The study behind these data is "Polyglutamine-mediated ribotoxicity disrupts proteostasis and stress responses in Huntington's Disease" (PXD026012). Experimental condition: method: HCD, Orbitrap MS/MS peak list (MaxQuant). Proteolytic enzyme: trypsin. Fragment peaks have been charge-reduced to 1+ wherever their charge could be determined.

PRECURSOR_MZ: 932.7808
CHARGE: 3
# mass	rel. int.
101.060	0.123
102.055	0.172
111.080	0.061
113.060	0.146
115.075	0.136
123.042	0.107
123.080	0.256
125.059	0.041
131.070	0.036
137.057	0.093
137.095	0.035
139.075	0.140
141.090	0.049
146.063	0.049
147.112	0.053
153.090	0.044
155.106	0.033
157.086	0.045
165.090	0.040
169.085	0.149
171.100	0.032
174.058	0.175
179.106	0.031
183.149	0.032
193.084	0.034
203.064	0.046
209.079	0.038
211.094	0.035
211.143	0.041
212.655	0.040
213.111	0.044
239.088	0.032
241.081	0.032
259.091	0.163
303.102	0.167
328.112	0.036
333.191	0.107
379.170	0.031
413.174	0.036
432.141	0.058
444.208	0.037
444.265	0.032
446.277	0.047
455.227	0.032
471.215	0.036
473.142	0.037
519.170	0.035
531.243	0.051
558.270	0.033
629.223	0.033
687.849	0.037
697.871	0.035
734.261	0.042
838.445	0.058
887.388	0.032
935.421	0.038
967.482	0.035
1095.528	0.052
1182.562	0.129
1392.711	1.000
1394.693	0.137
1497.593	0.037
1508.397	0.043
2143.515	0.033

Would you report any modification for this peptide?
Yes, namely acetylation on the N-terminus.

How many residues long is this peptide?
24 residues long.

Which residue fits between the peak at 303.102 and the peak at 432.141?
Between the peaks lies a gap of 129.039, matching glutamate (E), for which the residue mass is 129.043.

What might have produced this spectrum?
[Acetyl]-MEESQSDISLELPLSQETFSGLWK
Assignment confidence: 99%

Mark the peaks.
1392.711: y12
174.058: b1
102.055: E immonium
303.102: b2
259.091: internal EE
1182.562: y10
333.191: y2
432.141: b3
838.445: y7
147.112: y1
1095.528: y9
146.063: a1
446.277: y3
203.064: internal SD
734.261: b6
211.143: internal LP
687.849: y12-H2O²⁺
444.208: internal QSDI
967.482: y8
519.170: b4
629.223: b5-H2O
241.081: internal EE-H2O
183.149: internal LP-CO

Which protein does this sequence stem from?
Cellular tumor antigen p53 (Tp53, P02340, Mus musculus), residues 4 to 27 (other genes whose proteins hold it: 1).

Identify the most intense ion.
m/z 1392.711 corresponds to y12, i.e. the last 12 residues (PLSQETFSGLWK), charge 1+.

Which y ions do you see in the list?
y1, y2, y3, y7, y8, y9, y10 and y12.